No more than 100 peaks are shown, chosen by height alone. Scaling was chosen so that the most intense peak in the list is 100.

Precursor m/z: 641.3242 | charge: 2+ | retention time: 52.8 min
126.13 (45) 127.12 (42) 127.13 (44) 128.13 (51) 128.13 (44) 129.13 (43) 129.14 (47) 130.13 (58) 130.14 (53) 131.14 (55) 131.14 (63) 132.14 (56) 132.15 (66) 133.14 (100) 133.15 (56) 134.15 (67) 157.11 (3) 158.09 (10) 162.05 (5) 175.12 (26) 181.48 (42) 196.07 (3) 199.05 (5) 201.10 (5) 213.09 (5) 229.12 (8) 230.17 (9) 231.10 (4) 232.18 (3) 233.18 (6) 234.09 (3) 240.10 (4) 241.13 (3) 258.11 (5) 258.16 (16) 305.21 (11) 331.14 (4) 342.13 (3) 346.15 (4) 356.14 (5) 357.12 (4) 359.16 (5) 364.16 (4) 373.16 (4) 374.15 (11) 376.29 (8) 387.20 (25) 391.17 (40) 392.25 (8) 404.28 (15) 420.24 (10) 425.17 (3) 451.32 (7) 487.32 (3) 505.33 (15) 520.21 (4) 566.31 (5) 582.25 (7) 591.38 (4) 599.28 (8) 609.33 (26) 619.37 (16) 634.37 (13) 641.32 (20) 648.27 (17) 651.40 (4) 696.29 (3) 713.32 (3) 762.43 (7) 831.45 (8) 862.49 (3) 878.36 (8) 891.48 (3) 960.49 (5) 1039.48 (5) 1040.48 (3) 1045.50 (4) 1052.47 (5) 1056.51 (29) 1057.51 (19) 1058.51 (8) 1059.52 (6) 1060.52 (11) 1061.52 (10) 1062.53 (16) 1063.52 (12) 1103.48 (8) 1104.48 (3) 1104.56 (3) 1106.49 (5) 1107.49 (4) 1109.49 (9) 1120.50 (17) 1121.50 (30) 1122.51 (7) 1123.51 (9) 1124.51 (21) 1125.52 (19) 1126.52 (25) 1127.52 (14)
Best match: [TMTpro]-SLNPDEM[Oxidation]R [0.90]
Theoretical neutral mass: 1280.6355 Da
Precursor mass error: -1.3 ppm
Neutral mass: 1280.634 Da
Peak labels: 175.12 y1 +R, 392.25 b1 +[TMTpro]-S, 505.33 b2 +L, 619.37 b3 +N, 831.45 b5 +PD, 960.49 b6 +E, 157.11 y1-H2O, 158.09 y1-NH3, 258.16 y2-CH4SO, 387.20 y3-CH4SO, 599.28 y5-CH4SO, 713.32 y6-CH4SO, 487.32 b2-H2O, 591.38 a3, 609.33 precursor-CH4SO++, 641.32 precursor++, 305.21 cleaved tag, 126.13 reporter, 127.12 reporter, 127.13 reporter, 128.13 reporter, 128.13 reporter, 129.13 reporter, 129.14 reporter, 130.13 reporter, 130.14 reporter, 131.14 reporter, 131.14 reporter, 132.14 reporter, 132.15 reporter, 133.14 reporter, 133.15 reporter, 134.15 reporter

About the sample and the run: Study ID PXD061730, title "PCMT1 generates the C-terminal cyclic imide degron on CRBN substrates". The study's record names Homo sapiens and Mus musculus. The sample: run type: fraction series; material: hippocampus; tmt channels: wild type and Crbn knockout mice (4 each); fraction: 14. Digestion protease: trypsin. The mass spectrometer used was Orbitrap Eclipse, with HCD as the fragmentation method.